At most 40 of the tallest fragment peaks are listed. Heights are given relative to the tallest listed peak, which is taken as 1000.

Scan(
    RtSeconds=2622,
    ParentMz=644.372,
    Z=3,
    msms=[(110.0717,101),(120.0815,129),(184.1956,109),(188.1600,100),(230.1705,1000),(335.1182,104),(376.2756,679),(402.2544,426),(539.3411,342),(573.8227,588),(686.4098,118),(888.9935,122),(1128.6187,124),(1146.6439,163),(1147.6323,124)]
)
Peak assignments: y1 +K[+229.1629] at 376.2756; y2 +Y at 539.3411; y3 +F at 686.4098; y7 at 1128.6187; b3 2+ +[+229.1629]-TK[+229.1629]D at 402.2544; b6 +VED at 1146.6439; b6 2+ at 573.8227; imm F at 120.0815; intact tag at 230.1705
Ranked matches: {"[+229.1629]-TK[+229.1629]DVEDVFYK[+229.1629]": "firm"}
Modifications: a TMT 6/10/11-plex tag on the N-terminus, a TMT 6/10/11-plex tag on K2 and a TMT 6/10/11-plex tag on K10 | Calculated monoisotopic mass: 1930.1020 Da | Explained intensity: 84% | Bond coverage: 5 of 9 | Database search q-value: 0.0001 | Precursor neutral mass: 1930.094 Da | Order not fixed by the main ion series: T1-D3, V4-D6

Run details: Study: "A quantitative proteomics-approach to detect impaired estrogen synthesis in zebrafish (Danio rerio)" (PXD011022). The sample analysed here came from Danio rerio. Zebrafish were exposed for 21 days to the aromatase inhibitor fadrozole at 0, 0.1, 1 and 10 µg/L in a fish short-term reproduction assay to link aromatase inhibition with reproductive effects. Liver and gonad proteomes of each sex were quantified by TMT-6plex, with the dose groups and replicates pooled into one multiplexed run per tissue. Experimental condition: material: testis; time: 21 days exposure. Protein cleavage by trypsin. Acquisition instrument: Q Exactive.